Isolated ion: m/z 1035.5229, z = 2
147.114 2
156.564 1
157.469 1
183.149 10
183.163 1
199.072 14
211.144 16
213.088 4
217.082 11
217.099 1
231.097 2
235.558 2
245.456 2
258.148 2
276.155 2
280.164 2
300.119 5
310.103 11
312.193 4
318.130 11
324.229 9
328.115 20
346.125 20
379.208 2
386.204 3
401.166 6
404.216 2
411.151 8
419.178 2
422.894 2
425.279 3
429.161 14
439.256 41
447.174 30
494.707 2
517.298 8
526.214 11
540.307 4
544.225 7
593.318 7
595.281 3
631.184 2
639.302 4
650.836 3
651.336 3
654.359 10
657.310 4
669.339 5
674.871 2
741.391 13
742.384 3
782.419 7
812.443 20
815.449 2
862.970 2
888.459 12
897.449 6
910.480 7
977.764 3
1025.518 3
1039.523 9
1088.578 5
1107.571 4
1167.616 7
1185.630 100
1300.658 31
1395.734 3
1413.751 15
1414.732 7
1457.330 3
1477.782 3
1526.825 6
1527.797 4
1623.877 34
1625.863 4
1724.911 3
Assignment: (ac)-SSETPLLDPSLFSHLQEK (very strong)
Elemental formula: C92H144N22O32; Mass error: -0.2 ppm; Explained intensity: 82%; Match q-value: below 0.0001; Order not shown by the fragments: S1-S2, S10-L11
Identified fragments:
y1	147.114
int. PL-CO	183.149
b2-H2O	199.072
int. PL	211.144
int. DP	213.088
b2	217.082
int. ET	231.097
y2-H2O	258.148
y2	276.155
int. DPS	300.119
int. TPL	312.193
a3	318.130
int. PLL	324.229
b3-H2O	328.115
b3	346.125
int. HLQ	379.208
y3-H2O	386.204
y3	404.216
a4	419.178
int. TPLL	425.279
b4-H2O	429.161
int. PLLD	439.256
b4	447.174
y4	517.298
b5-H2O	526.214
b5	544.225
y10^2+	593.318
b6-H2O	639.302
y11^2+	650.836
y11^2+ isotope	651.336
y5	654.359
b6	657.310
int. PSLFSH	669.339
y6	741.391
y14^2+	812.443
y15^2+	862.970
y7	888.459
y9	1088.578
y10-H2O	1167.616
y10	1185.630
y11	1300.658
y12-H2O	1395.734
y12	1413.751
y13	1526.825
y14	1623.877
y15	1724.911

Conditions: This sample is of Fusarium graminearum origin. Recorded for this sample: extract: stress granule-enriched fraction. Proteins were digested with trypsin. Instrument: Q Exactive.